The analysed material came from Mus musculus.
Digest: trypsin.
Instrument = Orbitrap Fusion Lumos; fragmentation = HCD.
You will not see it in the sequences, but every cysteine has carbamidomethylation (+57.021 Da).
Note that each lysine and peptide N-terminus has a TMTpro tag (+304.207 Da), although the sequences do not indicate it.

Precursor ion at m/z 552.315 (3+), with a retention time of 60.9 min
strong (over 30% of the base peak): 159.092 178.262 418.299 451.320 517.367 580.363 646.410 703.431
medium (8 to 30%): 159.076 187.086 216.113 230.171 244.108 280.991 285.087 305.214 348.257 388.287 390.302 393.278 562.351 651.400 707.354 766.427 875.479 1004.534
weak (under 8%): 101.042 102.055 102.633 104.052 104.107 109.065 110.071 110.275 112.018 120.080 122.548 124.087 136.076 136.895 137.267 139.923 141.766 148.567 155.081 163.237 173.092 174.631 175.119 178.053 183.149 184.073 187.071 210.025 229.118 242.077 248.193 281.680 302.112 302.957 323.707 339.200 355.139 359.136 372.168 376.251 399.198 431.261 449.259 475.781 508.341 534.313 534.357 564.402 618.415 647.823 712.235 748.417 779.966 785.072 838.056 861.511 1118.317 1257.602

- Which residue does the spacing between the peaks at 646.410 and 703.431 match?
  The gap amounts to 57.021; the matching residue is glycine (G) at residue mass 57.021.

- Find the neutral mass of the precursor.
  It comes to 1653.923 Da, via (m/z − 1.00728) × 3.

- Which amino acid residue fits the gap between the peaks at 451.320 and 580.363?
  The peaks are 129.043 apart, matching glutamate (E) with residue mass 129.043.

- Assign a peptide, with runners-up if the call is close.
  IVEGWDAEK, near certain

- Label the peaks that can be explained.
  451.320 y(1), 580.363 y(2), 651.400 y(3), 766.427 y(4), 418.299 b(1), 517.367 b(2), 646.410 b(3), 703.431 b(4), 1004.534 b(6), 562.351 y(2)-H2O, 281.680 y(2)-H2O 2+, 748.417 y(4)-H2O, 390.302 a(1), 618.415 a(3), 159.076 int(EG-CO), 187.071 int(EG), 216.113 int(GW-CO), 229.118 int(VE), 244.108 int(GW), 302.112 int(WD), 359.136 int(GWD), 102.055 imm E, 159.092 imm W, 305.214 tag ion

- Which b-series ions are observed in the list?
  b1, b2, b3, b4 and b6.

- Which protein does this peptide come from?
  Prothrombin (F2, P19221), residues 361 to 369.

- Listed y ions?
  y1, y2, y3 and y4.

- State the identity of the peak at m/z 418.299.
  Peak at m/z 418.299, assigned b(1): the first residue (I), charge 1+.